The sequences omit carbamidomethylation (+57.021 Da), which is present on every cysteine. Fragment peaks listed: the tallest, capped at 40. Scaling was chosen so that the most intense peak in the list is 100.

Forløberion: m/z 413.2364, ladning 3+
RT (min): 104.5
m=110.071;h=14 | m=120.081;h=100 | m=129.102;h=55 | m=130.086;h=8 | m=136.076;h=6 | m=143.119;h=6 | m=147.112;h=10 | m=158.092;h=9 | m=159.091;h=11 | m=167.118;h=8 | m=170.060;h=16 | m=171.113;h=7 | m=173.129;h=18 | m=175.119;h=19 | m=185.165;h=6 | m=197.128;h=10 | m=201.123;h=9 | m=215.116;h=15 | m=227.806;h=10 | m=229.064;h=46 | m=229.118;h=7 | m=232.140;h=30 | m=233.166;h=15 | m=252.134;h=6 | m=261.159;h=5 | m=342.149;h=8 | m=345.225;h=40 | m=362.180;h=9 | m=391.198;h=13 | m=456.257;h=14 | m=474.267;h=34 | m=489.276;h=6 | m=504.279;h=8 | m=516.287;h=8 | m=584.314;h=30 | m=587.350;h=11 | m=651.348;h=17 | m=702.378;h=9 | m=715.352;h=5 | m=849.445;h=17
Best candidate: FLKFDIEIGR
Confidence: 0.85
Other contenders: FLKFDIELGR, probability 0.15
PTMs: none
Monoisotopic mass: 1236.6867 Da
Mass error: +0.6 ppm
Cleavages seen: 8 of 9
Precursor neutral mass: 1236.687 Da
Residues the ladder does not order: F1-L2
Interpreted peaks (top candidate):
imm(F): 120.081
internal IG-28: 143.119
y1-17: 158.092
internal IG: 171.113
y1: 175.119
internal DI-28: 201.123
y2-17: 215.116
internal DI: 229.118
y2: 232.140
a2: 233.166
b2: 261.159
y3: 345.225
internal KFD: 391.198
y4-18: 456.257
y4: 474.267
y8^2+: 489.276
internal LKFD: 504.279
y5: 587.350
b5: 651.348
y6: 702.378
y7: 849.445

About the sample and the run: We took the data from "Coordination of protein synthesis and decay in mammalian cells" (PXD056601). The sample derives from Mus musculus. Proteins were proteolysed with trypsin. The measurements used Orbitrap Exploris 480 as the mass spectrometer and HCD for fragmentation.